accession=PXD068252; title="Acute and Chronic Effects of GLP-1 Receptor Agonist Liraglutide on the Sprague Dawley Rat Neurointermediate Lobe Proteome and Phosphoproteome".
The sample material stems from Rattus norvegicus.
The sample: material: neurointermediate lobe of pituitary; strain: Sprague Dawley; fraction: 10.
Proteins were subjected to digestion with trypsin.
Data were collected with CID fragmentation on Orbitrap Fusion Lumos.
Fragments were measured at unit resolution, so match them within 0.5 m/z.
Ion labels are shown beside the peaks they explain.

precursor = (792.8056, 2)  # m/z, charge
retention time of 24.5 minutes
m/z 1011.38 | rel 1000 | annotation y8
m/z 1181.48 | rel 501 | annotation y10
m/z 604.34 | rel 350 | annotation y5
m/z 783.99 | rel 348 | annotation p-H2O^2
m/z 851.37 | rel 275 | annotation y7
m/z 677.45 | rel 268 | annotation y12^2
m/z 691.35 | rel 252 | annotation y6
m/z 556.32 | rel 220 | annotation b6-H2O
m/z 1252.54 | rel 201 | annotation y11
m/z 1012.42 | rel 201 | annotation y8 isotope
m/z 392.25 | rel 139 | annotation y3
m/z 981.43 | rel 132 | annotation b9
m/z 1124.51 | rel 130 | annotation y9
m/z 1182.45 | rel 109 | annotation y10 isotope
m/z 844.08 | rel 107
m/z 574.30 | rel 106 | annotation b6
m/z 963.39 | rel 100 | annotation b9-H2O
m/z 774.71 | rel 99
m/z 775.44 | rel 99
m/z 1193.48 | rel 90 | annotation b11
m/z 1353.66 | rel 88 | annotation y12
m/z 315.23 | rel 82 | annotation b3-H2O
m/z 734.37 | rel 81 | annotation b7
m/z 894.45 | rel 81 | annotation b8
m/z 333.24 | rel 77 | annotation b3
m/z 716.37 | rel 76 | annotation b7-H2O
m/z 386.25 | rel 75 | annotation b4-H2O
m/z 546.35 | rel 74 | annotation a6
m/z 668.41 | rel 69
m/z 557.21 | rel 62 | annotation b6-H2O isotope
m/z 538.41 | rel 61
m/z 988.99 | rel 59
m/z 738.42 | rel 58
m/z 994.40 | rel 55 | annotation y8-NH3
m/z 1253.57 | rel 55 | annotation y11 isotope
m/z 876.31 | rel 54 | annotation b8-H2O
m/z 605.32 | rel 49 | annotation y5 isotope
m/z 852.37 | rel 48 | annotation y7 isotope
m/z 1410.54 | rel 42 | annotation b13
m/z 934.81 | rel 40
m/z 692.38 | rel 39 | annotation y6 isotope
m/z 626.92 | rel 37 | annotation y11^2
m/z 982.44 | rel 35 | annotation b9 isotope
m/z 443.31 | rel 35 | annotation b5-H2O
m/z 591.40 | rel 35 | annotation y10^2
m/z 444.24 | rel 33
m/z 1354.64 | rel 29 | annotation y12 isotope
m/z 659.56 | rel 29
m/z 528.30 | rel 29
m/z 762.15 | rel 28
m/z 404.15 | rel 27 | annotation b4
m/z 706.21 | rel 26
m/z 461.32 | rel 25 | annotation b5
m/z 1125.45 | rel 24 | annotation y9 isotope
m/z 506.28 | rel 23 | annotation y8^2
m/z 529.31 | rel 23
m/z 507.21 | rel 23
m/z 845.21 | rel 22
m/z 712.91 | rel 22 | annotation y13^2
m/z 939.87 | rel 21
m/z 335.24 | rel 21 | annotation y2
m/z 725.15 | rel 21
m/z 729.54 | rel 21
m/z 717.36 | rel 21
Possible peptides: {"C(cam)ATAGIC(cam)C(cam)SPDGC(cam)R": 0.99}
Modified residues: carbamidomethylation on C1, carbamidomethylation on C7, carbamidomethylation on C8 and carbamidomethylation on C13
Formula: C58H97N21O23S4
Monoisotopic mass: 1583.5949 Da
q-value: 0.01
Protein match: Oxytocin-neurophysin 1 (Oxt, P01179)
Residues: 98-111
Species: Rattus norvegicus
Neutral mass: 1583.597 Da
Order not shown by the fragments: P10-D11